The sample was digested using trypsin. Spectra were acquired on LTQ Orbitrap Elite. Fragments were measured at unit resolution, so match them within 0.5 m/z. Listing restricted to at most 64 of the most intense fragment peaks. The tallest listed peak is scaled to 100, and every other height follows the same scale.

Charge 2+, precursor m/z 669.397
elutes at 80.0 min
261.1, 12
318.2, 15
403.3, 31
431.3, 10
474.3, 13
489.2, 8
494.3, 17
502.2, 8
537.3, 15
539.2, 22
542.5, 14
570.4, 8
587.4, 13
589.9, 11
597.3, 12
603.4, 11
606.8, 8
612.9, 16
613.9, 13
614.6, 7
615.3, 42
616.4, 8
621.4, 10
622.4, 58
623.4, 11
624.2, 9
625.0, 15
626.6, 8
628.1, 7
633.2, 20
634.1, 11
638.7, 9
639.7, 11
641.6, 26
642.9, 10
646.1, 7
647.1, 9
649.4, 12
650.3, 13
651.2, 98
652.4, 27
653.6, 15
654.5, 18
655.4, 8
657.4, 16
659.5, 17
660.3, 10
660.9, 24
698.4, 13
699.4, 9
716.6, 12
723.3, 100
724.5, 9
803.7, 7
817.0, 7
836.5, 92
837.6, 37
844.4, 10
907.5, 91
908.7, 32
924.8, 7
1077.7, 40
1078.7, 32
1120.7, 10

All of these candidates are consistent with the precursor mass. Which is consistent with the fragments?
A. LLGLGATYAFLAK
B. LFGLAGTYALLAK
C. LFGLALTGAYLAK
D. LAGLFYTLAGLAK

Choose C, LFGLALTGAYLAK. Matched b and y ions: 3 for A, 11 for B, 16 for C and 4 for D.

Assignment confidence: 99%
Fragment matches:
* 261.1 = b2
* 318.2 = b3
* 403.3 = a4
* 431.3 = b4
* 474.3 = a5
* 494.3 = y4
* 502.2 = b5
* 587.4 = a6
* 597.3 = b6-H2O
* 612.9 = y12 2+
* 615.3 = b6
* 616.4 = b6 isotope
* 622.4 = y6
* 623.4 = y6 isotope
* 698.4 = b7-H2O
* 716.6 = b7
* 723.3 = y7
* 724.5 = y7 isotope
* 836.5 = y8
* 837.6 = y8 isotope
* 844.4 = b9
* 907.5 = y9
* 908.7 = y9 isotope
* 1077.7 = y11
* 1078.7 = y11 isotope
* 1120.7 = b11